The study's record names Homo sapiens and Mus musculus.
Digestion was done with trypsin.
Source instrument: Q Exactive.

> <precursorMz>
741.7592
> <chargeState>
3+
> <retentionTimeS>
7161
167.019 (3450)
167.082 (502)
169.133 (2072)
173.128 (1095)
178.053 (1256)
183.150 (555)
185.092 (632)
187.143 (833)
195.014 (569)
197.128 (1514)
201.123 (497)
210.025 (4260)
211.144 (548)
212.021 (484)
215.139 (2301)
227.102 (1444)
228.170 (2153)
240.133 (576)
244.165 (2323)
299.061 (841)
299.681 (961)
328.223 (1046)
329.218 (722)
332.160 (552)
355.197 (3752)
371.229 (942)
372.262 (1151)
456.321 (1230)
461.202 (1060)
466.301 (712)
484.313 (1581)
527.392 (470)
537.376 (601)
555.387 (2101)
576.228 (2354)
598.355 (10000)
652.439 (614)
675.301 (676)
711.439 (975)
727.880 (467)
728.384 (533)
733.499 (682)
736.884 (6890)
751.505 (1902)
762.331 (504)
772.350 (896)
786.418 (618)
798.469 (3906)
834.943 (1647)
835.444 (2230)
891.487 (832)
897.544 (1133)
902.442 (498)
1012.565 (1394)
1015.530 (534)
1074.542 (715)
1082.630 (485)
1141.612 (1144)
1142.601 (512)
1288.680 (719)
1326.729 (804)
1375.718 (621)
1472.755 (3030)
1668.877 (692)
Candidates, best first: {"VKTLLPVPSFEDVSIPEKPK": "very high, 99%"}
Elemental formula: C104H171N23O30; Precursor error: -0.2 ppm; Protein: Large ribosomal subunit protein uL16m (MRPL16, Q9NX20); Species: Homo sapiens; Cleavage: one end was not made by the enzyme; Order not fixed by the main ion series: V1-K2, P16-E17, P19-K20
Ions assigned: {"598.36": "y(5)", "736.88": "y(13) 2+", "798.47": "y(7)", "355.20": "PEK internal", "1472.76": "y(13)", "576.23": "PSFED internal", "244.17": "y(2)", "215.14": "TL internal", "835.44": "y(15) 2+ M+1", "228.17": "b(2)", "555.39": "b(5)", "169.13": "PV-CO internal", "751.51": "b(7)", "834.94": "y(15) 2+", "197.13": "PV internal", "227.10": "PE internal", "1012.57": "y(9)", "456.32": "KTLL internal", "372.26": "y(3)", "1141.61": "y(10)", "897.54": "y(8)", "173.13": "SI-CO internal", "461.20": "PSFE internal", "328.22": "TLL internal", "711.44": "y(6)", "299.68": "y(5) 2+", "187.14": "TL-CO internal", "891.49": "y(16) 2+", "1326.73": "b(12)", "329.22": "b(3)", "1288.68": "y(11)", "1668.88": "y(15)", "733.50": "b(7)-H2O", "675.30": "PSFEDV internal", "185.09": "PS internal", "1375.72": "y(12)", "786.42": "y(14) 2+", "652.44": "b(6)", "537.38": "b(5)-H2O", "332.16": "PSF internal", "211.14": "b(2)-NH3", "728.38": "y(13)-H2O 2+ M+1", "167.08": "PS-H2O internal", "201.12": "SI internal", "527.39": "a(5)", "727.88": "y(13)-H2O 2+"}